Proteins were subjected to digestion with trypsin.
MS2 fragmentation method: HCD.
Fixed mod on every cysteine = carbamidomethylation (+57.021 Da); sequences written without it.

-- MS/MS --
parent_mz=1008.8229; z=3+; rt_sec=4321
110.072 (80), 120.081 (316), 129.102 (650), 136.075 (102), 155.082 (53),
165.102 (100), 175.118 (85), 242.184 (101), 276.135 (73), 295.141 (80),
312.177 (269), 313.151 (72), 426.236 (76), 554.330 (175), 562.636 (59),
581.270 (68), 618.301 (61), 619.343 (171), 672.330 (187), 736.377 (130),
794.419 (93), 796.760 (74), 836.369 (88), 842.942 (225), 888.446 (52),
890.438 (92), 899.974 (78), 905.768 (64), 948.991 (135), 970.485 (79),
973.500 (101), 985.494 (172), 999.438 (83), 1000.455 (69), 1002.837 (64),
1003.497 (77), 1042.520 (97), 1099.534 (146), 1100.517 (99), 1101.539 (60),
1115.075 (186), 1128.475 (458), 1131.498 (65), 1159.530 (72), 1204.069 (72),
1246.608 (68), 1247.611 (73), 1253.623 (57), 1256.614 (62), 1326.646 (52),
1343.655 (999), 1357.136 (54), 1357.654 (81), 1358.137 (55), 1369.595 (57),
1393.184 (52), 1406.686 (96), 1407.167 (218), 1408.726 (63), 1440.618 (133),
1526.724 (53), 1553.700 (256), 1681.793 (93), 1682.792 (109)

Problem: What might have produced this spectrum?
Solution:
  DRQAFSMYEPGSALKPFGGPPGDELTTR | 0.99

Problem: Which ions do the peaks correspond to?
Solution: 120.081 (imm F), 136.075 (imm Y), 155.082 (internal-PG), 175.118 (y1), 242.184 (internal-LK), 313.151 (internal-PGSA), 426.236 (internal-PGSAL), 554.330 (internal-PGSALK), 618.301 (b5), 619.343 (y5), 672.330 (y13^2), 736.377 (y14^2), 836.369 (b7), 888.446 (y8), 948.991 (y19^2), 985.494 (y9), 999.438 (b8), 1042.520 (y10), 1099.534 (y11), 1128.475 (b9), 1204.069 (y23^2), 1246.608 (y12), 1247.611 (y12 13C), 1343.655 (y13), 1369.595 (b12), 1440.618 (b13), 1553.700 (b14), 1681.793 (b15), 1682.792 (b15 13C)